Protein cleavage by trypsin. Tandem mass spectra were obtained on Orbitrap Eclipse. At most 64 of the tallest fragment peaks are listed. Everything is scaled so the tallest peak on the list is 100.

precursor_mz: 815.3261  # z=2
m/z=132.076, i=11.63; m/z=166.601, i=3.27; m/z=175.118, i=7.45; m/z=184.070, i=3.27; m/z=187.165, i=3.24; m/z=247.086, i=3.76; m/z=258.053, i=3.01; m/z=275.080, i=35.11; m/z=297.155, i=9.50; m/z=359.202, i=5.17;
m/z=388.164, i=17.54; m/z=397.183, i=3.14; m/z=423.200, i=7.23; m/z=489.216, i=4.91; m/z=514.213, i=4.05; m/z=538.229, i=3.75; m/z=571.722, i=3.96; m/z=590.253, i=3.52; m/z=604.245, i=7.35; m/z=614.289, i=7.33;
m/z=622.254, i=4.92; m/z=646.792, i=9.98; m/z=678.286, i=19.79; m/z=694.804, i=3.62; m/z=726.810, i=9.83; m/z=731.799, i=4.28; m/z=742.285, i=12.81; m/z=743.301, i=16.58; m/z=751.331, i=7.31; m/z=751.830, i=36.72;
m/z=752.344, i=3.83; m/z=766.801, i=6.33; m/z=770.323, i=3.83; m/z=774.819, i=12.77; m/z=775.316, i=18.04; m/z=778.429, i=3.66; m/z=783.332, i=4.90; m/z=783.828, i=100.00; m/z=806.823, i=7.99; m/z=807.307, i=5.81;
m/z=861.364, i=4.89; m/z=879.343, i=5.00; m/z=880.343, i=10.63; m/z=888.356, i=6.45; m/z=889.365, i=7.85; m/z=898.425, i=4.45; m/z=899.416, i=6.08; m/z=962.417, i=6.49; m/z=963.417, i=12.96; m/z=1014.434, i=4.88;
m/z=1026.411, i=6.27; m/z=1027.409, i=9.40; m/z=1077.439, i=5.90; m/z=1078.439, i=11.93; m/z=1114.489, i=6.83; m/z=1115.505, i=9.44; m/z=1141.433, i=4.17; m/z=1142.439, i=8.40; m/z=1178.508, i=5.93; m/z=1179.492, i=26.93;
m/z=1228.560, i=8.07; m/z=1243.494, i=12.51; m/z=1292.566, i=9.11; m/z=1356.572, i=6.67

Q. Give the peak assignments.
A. 175.118 = y1 | 247.086 = a2 | 258.053 = b2-NH3 | 275.080 = b2 | 359.202 = y3-CH4SO | 388.164 = b3 | 423.200 = y3 | 489.216 = b4 | 538.229 = y4 | 604.245 = b5 | 678.286 = y11++ | 742.285 = y6 | 806.823 = precursor-NH3++ | 879.343 = y7 | 888.356 = b7 | 962.417 = y8-CH4SO | 1026.411 = y8 | 1077.439 = y9-CH4SO | 1141.433 = y9

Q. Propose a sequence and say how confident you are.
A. NC[Carbamidomethyl]LTDFHGM[Oxidation]DM[Oxidation]TR
Confidence: confident

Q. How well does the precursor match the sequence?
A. That is an error of -0.3 ppm, since the calculated m/z is 815.3264.

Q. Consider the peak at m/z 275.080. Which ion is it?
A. The ion observed at m/z 275.080 is b2. It represents the first 2 residues (NC), charge 1+.

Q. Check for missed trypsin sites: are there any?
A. The peptide contains none.